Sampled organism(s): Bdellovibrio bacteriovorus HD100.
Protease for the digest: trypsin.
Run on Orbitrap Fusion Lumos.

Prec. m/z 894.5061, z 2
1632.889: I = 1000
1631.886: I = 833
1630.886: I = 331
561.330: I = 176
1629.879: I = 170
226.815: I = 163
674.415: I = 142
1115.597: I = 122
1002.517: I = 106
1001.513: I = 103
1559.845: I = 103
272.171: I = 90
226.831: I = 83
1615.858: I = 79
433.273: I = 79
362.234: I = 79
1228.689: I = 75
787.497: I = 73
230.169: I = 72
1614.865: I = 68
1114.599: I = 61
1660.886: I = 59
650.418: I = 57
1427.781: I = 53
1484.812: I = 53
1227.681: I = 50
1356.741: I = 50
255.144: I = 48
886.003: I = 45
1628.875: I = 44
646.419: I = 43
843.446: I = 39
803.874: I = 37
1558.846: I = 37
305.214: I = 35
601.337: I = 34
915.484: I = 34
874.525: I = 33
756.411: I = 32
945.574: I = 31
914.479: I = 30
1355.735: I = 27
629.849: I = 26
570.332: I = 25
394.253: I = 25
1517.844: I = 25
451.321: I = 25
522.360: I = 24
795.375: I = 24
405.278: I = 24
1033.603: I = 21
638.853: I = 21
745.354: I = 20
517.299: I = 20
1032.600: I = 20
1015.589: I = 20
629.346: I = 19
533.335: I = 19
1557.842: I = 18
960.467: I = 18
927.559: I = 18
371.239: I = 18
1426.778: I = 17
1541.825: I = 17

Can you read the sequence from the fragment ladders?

Precursor m/z 894.5061, charge 2+, neutral mass 1786.998 Da.

y ions in order from the C-terminus, measured from water plus a proton (19.018):
y2 272.171: +253.153 = perhaps P + R (order unknown)
y3 371.239: +99.068 = V
y ion 570.332: +199.093 = perhaps A + Q (order unknown)
y ion 756.411: +186.079 = W
y ion 843.446: +87.035 = S
y ion 914.479: +71.033 = A
y ion 1001.513: +87.034 = S
y ion 1114.599: +113.086 = L/I
y ion 1227.681: +113.082 = L/I
y ion 1355.735: +128.054 = Q
y ion 1426.778: +71.043 = A
MH+ - last y ion: 361.23 = G with the terminal +304.21

Beginning at a proton (1.007), read the b ions from the N-terminus:
b1 362.234: +361.227 = G with the terminal +304.21
b2 433.273: +71.039 = A
b3 561.330: +128.057 = Q
b4 674.415: +113.085 = L/I
b5 787.497: +113.082 = L/I
b6 874.525: +87.028 = S
b7 945.574: +71.049 = A
b8 1032.600: +87.026 = S

Putting the steps together: (+304.21)-GAQLLSASW[199.093]V[253.153]. This is not a full sequence. L is written for L/I.

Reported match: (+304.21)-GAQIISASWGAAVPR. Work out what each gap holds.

199.093 = GAA (calculated 199.096)
253.153 = PR (calculated 253.154)
Total: 1787.001 Da calculated, 1786.998 Da from the precursor.

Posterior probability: 99%
Fragment matches: 255.144 y2-NH3; 272.171 y2; 305.214 tag ion; 362.234 b1; 371.239 y3; 405.278 a2; 433.273 b2; 533.335 a3; 561.330 b3; 570.332 y6; 646.419 a4; 674.415 b4; 756.411 y7; 787.497 b5; 843.446 y8; 874.525 b6; 914.479 y9; 915.484 y9 isotope; 927.559 b7-H2O; 945.574 b7; 1001.513 y10; 1002.517 y10 isotope; 1032.600 b8; 1033.603 b8 isotope; 1114.599 y11; 1227.681 y12; 1228.689 y12 isotope; 1355.735 y13; 1426.778 y14